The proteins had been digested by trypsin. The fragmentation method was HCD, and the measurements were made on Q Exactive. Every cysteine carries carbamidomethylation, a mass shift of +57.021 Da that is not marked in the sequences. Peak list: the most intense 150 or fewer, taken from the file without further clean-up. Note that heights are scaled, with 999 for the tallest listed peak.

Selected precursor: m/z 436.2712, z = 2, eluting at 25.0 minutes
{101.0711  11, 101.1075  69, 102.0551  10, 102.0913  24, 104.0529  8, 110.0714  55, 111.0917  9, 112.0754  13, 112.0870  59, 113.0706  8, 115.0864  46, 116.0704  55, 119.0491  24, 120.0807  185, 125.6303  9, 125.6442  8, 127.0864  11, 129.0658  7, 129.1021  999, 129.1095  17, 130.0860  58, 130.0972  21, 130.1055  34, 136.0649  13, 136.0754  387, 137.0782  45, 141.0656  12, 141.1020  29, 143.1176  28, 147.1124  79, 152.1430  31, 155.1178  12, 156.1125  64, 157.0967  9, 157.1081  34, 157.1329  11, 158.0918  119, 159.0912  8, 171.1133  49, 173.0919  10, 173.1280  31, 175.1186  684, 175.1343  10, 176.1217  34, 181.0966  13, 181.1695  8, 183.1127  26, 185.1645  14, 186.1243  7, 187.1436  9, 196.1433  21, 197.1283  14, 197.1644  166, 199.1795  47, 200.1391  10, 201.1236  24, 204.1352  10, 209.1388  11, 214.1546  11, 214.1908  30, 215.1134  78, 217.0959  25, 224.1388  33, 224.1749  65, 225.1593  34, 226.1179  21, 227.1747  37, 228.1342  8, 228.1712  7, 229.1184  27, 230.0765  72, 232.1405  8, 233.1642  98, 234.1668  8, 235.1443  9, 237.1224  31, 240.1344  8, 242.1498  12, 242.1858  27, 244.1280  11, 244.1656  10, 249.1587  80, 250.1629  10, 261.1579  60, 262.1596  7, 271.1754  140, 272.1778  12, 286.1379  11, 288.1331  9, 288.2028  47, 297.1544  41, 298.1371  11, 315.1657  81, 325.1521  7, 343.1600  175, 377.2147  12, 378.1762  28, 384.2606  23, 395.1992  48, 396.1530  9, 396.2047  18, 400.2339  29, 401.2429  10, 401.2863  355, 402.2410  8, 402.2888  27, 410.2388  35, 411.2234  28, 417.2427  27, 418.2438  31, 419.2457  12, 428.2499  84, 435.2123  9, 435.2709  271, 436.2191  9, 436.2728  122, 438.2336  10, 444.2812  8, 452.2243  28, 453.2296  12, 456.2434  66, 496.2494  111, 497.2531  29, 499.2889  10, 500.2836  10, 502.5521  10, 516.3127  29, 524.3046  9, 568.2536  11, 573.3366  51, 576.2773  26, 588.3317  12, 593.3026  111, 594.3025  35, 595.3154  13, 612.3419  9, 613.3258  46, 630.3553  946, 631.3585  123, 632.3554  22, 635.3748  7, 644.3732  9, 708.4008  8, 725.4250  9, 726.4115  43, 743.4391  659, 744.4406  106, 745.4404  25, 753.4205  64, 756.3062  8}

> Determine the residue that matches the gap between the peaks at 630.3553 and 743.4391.
Observed 113.0838, residue mass 113.0841, matched to leucine or isoleucine (L/I).

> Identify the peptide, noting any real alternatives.
KLGGDLLR 99%

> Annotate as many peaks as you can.
175.12 y_1, 288.20 y_2, 401.29 y_3, 516.31 y_4, 573.34 y_5, 630.36 y_6, 743.44 y_7, 242.19 b_2, 157.11 y_1-H2O, 158.09 y_1-NH3, 271.18 y_2-NH3, 384.26 y_3-NH3, 499.29 y_4-NH3, 612.34 y_6-H2O, 613.33 y_6-NH3, 725.43 y_7-H2O, 726.41 y_7-NH3, 224.17 b_2-H2O, 225.16 b_2-NH3, 101.11 a_1, 214.19 a_2, 436.27 precursor^2+, 143.12 int. LG-CO, 171.11 int. LG, 199.18 int. LL-CO, 201.12 int. DL-CO, 227.17 int. LL, 228.13 int. LGG, 229.12 int. DL, 230.08 int. GGD, 286.14 int. GDL, 343.16 int. LGGD, 112.09 Imm-R-NH3, 176.12 y_1 13C, 272.18 y_2-NH3 13C, 402.29 y_3 13C, 631.36 y_6 13C, 744.44 y_7 13C, 745.44 y_7 13C2

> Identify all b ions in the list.
b2.

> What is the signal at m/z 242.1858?
Peak m/z 242.1858 -> b_2: the first 2 residues (KL), charge 1+.

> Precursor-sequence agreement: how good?
The calculated m/z comes out at 436.2716, for an error of -1.0 ppm.

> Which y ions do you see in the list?
y1, y2, y3, y4, y5, y6 and y7.